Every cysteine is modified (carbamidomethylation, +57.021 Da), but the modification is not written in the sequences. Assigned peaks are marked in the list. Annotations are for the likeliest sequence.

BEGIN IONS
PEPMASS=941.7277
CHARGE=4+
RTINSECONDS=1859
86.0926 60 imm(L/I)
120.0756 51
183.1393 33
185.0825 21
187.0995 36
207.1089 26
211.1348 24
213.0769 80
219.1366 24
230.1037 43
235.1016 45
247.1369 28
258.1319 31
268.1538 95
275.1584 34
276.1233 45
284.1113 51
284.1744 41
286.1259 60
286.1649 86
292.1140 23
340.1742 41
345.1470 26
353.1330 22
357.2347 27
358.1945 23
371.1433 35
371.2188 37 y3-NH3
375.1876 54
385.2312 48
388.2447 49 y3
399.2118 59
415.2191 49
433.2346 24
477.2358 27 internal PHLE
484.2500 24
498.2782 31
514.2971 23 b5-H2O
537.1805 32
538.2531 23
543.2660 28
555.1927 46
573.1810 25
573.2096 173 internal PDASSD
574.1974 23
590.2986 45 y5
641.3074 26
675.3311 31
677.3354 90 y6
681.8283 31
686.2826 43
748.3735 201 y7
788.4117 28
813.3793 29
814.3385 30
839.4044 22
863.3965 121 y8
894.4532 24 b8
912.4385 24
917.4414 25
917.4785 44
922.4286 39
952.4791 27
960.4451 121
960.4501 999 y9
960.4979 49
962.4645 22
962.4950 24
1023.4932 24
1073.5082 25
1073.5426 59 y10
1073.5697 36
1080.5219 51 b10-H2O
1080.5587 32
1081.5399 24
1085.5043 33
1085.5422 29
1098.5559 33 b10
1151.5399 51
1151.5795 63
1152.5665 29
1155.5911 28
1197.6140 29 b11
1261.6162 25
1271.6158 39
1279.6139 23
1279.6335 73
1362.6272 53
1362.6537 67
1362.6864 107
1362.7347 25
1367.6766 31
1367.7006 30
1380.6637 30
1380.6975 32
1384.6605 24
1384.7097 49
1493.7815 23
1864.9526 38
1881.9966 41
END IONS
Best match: VSVVFQSFGFVPIETPHLEYAETLLPDASSDIQK
Certainty: 50%
Alternatives: VSVVFQSFGFVPIETPHLEYAQTLLPDASSDIQK at M+1 (confidence 5%)
Neutral mass: 3762.882 Da

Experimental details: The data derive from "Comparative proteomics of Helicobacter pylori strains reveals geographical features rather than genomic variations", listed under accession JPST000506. enzyme=trypsin.